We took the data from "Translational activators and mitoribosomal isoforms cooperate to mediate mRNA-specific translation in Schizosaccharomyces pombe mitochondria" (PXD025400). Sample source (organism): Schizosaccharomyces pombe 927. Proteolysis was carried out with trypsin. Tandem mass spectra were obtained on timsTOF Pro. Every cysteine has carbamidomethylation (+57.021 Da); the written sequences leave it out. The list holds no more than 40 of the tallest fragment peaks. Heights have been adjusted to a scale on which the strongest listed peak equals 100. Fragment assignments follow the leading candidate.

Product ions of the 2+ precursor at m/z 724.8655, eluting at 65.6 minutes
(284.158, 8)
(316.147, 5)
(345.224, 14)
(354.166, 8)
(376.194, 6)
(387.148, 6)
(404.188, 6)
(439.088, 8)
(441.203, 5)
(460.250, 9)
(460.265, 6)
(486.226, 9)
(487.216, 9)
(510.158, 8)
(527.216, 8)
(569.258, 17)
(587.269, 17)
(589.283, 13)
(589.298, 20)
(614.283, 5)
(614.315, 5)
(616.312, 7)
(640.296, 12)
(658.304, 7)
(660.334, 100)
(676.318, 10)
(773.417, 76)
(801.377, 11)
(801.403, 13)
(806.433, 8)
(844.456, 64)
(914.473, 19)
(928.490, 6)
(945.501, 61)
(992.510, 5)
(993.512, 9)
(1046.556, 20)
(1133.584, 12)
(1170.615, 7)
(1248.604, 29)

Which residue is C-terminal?
R = arginine.

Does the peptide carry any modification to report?
No, nothing to report.

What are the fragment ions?
y3: 345.224
y4: 460.250
y5: 589.298
y6: 660.334
y7: 773.417
y8: 844.456
y9: 945.501
y10: 1046.556
y11: 1133.584
y12: 1248.604
b3: 316.147
b7: 676.318
y9-NH3: 928.490
b5-H2O: 486.226
b6-H2O: 587.269
b7-H2O: 658.304

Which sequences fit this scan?
SLDSTTAIAEDIGR
Confidence: confident

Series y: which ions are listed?
y3, y4, y5, y6, y7, y8, y9, y10, y11 and y12.

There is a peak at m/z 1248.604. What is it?
The peak at m/z 1248.604 is assigned to y12, which represents the last 12 residues (DSTTAIAEDIGR), charge 1+.

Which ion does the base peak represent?
m/z 660.334 corresponds to y6, i.e. the last 6 residues (AEDIGR), charge 1+.